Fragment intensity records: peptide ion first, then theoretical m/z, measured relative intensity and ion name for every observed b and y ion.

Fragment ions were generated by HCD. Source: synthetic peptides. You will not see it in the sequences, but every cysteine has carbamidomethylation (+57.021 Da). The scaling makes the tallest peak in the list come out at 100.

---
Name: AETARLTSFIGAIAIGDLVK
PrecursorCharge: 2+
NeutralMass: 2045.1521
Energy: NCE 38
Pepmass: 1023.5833
mz: [147.113,201.087,246.181,302.135,359.265,474.292,529.273,531.314,545.798,574.309,609.828,642.357,644.398,666.370,701.888,715.435,743.405,830.437,923.543,956.578,977.505,1069.662,1090.589,1147.611,1218.648,1331.732,1402.769,1515.853,1572.874,1687.901,1800.985]
int: [52,12,39,3,25,11,12,36,8,42,46,5,16,12,3,20,9,10,3,4,35,3,24,28,100,27,41,7,4,30,3]
annotation: ["y1","b2","y2","b3","y3","y4","b5","y5","b10 2+","b11 2+","b12 2+","b6","y6","b13 2+","b14 2+","y7","b7","b8","y18 2+","y10","b9","y11","b10","b11","b12","b13","b14","b15","b16","b17","b18"]

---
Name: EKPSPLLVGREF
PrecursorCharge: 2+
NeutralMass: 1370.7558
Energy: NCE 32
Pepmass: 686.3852
mz: [166.086,258.145,355.198,442.230,451.230,465.774,508.251,509.290,557.816,603.846,607.320,621.864,720.404,765.451,833.488,930.541,1017.573,1114.625]
int: [2,6,3,6,1,52,21,5,31,2,26,10,27,1,9,52,17,100]
annotation: ["y1","b2","b3","b4","y3","y8 2+","y4","y9 2+","y10 2+","b11 2+","y5","y11 2+","y6","b7","y7","y8","y9","y10"]

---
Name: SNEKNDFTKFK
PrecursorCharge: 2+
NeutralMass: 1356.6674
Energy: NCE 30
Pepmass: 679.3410
mz: [147.113,202.082,294.181,331.125,422.276,459.220,514.282,523.324,532.754,573.263,578.803,606.288,635.825,688.290,785.419,835.358,899.462,936.406,1027.557,1064.501,1156.600,1211.569]
int: [38,62,100,33,24,4,30,21,5,18,40,49,28,27,20,20,86,30,35,36,21,16]
annotation: ["y1","b2","y2","b3","y3","b4","y8 2+","y4","b9 2+","b5","y9 2+","b10 2+","y10 2+","b6","y6","b7","y7","b8","y8","b9","y9","b10"]

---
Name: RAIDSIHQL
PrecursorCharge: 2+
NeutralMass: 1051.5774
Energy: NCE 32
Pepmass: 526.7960
mz: [132.102,260.160,341.230,397.219,456.257,461.249,543.289,597.336,656.373,712.362,793.432,896.484]
int: [4,15,2,71,27,50,21,4,100,1,73,1]
annotation: ["y1","y2","b3","y3","b4","b8 2+","b5","y5","b6","y6","b7","y8"]

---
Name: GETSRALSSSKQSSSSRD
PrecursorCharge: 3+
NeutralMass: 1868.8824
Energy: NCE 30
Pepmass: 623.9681
mz: [447.717,464.210,551.242,552.786,616.815,638.274,660.331,715.373,766.333,802.405,889.437,976.469,1104.564]
int: [22,22,22,11,56,100,22,11,100,11,22,44,22]
annotation: ["y8 2+","y4","y5","b11 2+","b12 2+","y6","b13 2+","b7","y7","b8","b9","b10","b11"]

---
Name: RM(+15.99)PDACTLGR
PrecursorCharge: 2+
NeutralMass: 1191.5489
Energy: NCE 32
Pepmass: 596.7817
mz: [175.119,232.140,304.144,345.224,445.213,446.272,516.224,518.731,587.261,606.303,677.340,792.367,848.339,889.420,961.423,1018.444,1036.455]
int: [27,4,8,4,10,4,27,4,7,3,100,5,13,44,5,7,10]
annotation: ["y1","y2","b2","y3","y8 2+","y4","b4","y9 2+","b5","y5","y6","y7","b7","y8","b8","b9","y9"]